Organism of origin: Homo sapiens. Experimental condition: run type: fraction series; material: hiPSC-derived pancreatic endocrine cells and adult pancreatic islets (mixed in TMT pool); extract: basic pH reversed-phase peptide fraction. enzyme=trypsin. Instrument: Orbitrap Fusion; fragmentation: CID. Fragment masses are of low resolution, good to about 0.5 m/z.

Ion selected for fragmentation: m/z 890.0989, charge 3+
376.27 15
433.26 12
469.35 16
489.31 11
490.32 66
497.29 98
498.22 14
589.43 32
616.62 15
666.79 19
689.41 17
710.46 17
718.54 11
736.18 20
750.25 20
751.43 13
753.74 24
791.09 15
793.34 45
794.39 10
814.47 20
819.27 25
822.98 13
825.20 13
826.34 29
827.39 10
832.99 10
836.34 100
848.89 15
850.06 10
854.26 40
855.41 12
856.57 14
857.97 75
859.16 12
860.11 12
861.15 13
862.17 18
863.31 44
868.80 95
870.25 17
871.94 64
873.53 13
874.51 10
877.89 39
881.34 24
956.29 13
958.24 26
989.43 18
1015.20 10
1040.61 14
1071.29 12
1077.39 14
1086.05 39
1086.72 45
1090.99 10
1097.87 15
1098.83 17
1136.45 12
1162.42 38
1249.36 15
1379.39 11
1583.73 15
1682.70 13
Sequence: [+229.1629]-GPIPGYGSGFSSGGM[+15.9949]DYGM[+15.9949]VGGK[+229.1629]
Probability correct: 99%
Modifications: a TMT 6/10/11-plex tag on the N-terminus, oxidation on M15, oxidation on M19 and a TMT 6/10/11-plex tag on K23 | Theoretical neutral mass: 2667.2715 Da | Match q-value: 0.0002 | Protein's organism: Homo sapiens | Neutral mass: 2667.275 Da | Residues whose order the peaks leave open: G1-I3, P4-Y6, G7-F10, G13-M15
Ion assignments:
376.27 15 y1+
433.26 12 y2+
469.35 16 a3+
489.31 11 ?
490.32 66 y3+
497.29 98 b3+
498.22 14 b3+ 13C
589.43 32 y4+
616.62 15 ?
666.79 19 y11++
689.41 17 ?
710.46 17 y12++
718.54 11 ?
736.18 20 y5+
750.25 20 ?
751.43 13 ?
753.74 24 y13++
791.09 15 ?
793.34 45 y6+
794.39 10 y6+ 13C
814.47 20 b6+
819.27 25 ?
822.98 13 ?
825.20 13 ?
826.34 29 ?
827.39 10 ?
832.99 10 ?
836.34 100 ?
848.89 15 ?
850.06 10 ?
854.26 40 ?
855.41 12 ?
856.57 14 ?
857.97 75 ?
859.16 12 ?
860.11 12 ?
861.15 13 ?
862.17 18 ?
863.31 44 ?
868.80 95 ?
870.25 17 ?
871.94 64 ?
873.53 13 ?
874.51 10 ?
877.89 39 ?
881.34 24 ?
956.29 13 y7+
958.24 26 ?
989.43 18 ?
1015.20 10 ?
1040.61 14 b19++
1071.29 12 y8+
1077.39 14 ?
1086.05 39 ?
1086.72 45 y20++
1090.99 10 ?
1097.87 15 ?
1098.83 17 ?
1136.45 12 ?
1162.42 38 b10+
1249.36 15 ?
1379.39 11 ?
1583.73 15 ?
1682.70 13 ?